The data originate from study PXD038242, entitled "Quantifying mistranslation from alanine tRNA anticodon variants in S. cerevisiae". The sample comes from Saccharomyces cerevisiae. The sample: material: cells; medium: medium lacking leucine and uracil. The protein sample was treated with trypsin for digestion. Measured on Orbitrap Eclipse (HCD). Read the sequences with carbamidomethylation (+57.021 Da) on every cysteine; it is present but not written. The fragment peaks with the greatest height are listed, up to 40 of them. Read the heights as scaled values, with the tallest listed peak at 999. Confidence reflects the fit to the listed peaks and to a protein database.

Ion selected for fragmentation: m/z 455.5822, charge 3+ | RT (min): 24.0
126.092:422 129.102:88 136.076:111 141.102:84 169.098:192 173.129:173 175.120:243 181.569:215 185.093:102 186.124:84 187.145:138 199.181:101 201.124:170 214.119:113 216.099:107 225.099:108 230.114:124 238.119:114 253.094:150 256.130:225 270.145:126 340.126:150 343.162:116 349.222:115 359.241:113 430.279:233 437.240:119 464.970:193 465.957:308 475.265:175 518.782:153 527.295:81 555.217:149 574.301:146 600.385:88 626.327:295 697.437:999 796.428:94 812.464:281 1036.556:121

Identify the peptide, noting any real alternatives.
LSQSHDPK(ac)AALR (0.99)

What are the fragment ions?
y6	697.437
imm K(ac)-NH3	126.092
y11++	626.327
y7	812.464
y1	175.120
y4	430.279
y8++	475.265
a2	173.129
b2	201.124
y9++	518.782
internal-HD	253.094
internal-SHD	340.126
y10-NH3++	574.301
y9	1036.556
y6++	349.222
y3	359.241
internal-SH	225.099
internal-SQ	216.099
y5	600.385

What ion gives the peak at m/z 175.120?
m/z 175.120, ion y1, the last residue (R), charge 1+.

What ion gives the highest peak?
m/z 697.437 = y6; the last 6 residues (PKAALR), charge 1+.